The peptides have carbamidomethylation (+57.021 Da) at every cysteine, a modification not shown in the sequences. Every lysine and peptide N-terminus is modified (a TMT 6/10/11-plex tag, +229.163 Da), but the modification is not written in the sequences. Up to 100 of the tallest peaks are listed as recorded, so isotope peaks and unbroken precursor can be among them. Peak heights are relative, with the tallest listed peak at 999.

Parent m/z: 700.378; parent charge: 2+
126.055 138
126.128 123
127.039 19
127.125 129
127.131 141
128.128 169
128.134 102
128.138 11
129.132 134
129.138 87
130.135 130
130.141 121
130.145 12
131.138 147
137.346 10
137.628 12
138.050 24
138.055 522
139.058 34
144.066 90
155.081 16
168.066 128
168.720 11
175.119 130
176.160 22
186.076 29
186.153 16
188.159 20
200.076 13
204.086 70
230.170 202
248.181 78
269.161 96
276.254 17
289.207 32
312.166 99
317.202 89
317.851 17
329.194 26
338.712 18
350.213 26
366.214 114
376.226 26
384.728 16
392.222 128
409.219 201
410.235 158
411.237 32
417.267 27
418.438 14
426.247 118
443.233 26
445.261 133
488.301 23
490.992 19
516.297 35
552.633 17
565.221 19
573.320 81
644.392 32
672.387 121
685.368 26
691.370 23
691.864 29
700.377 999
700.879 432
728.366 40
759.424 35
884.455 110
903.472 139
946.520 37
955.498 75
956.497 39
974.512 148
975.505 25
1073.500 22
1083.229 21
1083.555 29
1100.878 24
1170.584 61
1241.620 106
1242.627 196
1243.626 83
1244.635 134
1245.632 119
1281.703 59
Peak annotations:
- y1, 175.119
- y3, 329.194
- y4, 426.247
- y8, 728.366
- y10, 884.455
- y11, 955.498
- y12, 1083.555
- b1, 317.202
- b2, 445.261
- b3, 516.297
- b4, 573.320
- b5, 672.387
- b6, 759.424
- b8, 903.472
- b9, 974.512
- y3-NH3, 312.166
- y4-NH3, 409.219
- a1, 289.207
- a2, 417.267
- a3, 488.301
- a5, 644.392
- a9, 946.520
- p-H2O++, 691.370
- p-NH3++, 691.864
- p++, 700.377
- tag ion, 230.170
- tag reporter, 126.128
- tag reporter, 127.125
- tag reporter, 127.131
- tag reporter, 128.128
- tag reporter, 128.134
- tag reporter, 128.138
- tag reporter, 129.132
- tag reporter, 129.138
- tag reporter, 130.135
- tag reporter, 130.141
- tag reporter, 130.145
- tag reporter, 131.138
- p++ M+1, 700.879
- y11 M+1, 956.497
Call: SQAGVSSGAPPGR
Match confidence: high
Elemental formula: C55[13C]4H99N18[15N]O20
Theoretical neutral mass: 1398.7418 Da
Intensity explained: 63%
Bonds covered: 10 of 12
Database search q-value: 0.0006
Protein: Nuclear mitotic apparatus protein 1 (NUMA1, Q14980)
Protein's organism: Homo sapiens
Measured neutral mass: 1398.741 Da

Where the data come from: Material from Homo sapiens was analysed. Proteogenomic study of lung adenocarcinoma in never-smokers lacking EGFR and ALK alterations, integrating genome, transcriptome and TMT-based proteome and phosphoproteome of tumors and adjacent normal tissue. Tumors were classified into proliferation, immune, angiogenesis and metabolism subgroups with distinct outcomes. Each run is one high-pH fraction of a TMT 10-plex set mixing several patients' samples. Enzyme used for proteolysis: trypsin. Acquisition details: instrument Q Exactive, fragmentation HCD.